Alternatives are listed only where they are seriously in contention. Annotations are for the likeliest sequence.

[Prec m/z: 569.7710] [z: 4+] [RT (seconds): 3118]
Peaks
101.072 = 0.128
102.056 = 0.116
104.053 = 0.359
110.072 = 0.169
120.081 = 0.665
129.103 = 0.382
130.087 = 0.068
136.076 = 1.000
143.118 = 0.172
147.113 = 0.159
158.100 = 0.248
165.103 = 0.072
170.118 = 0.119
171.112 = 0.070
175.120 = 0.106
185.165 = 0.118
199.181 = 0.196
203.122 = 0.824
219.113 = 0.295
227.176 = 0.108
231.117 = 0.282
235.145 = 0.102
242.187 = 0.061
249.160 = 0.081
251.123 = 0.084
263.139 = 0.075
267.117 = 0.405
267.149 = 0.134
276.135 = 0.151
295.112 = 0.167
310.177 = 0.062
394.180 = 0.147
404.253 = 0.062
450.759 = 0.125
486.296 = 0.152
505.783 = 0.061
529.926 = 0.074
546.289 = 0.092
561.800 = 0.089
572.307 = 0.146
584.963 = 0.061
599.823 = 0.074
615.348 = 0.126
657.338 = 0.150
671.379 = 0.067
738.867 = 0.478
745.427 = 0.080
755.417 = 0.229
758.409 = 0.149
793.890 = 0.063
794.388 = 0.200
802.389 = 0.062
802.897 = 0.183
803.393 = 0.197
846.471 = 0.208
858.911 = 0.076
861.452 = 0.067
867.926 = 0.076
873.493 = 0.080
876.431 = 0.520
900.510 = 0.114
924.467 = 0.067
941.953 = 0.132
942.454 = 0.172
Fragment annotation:
- 101.072: imm(Q)
- 104.053: imm(M)
- 110.072: imm(H)
- 120.081: imm(F)
- 129.103: y1-H2O
- 130.087: y1-NH3
- 136.076: imm(Y)
- 147.113: y1
- 203.122: a2
- 231.117: b2
- 235.145: internal VY-CO
- 263.139: internal VY
- 267.117: internal YM-CO
- 276.135: internal FQ
- 295.112: internal YM
- 394.180: b3
- 404.253: y4
- 505.783: y9++
- 599.823: y11++
- 657.338: y12++
- 738.867: y13++
- 793.890: y14-H2O++
- 794.388: y14-NH3++
- 802.897: y14++
- 803.393: y14++ isotope
- 867.926: y15-NH3++
- 873.493: y8
- 876.431: y15++
- 941.953: y16++
- 942.454: y16++ isotope
Best candidate: MVYMFQYDSTHGKFHGTVK
Posterior probability: 99%
Close rivals: n/a
Mods: none | Source protein: Glyceraldehyde-3-phosphate dehydrogenase (GAPDH, P04406) | Position in protein: 43-61 | Species: Homo sapiens | Measured neutral mass: 2275.055 Da

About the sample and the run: The material is from Homo sapiens. Sample conditions: extract: K-GG peptide immunoprecipitation. MS/MS fragmentation: HCD.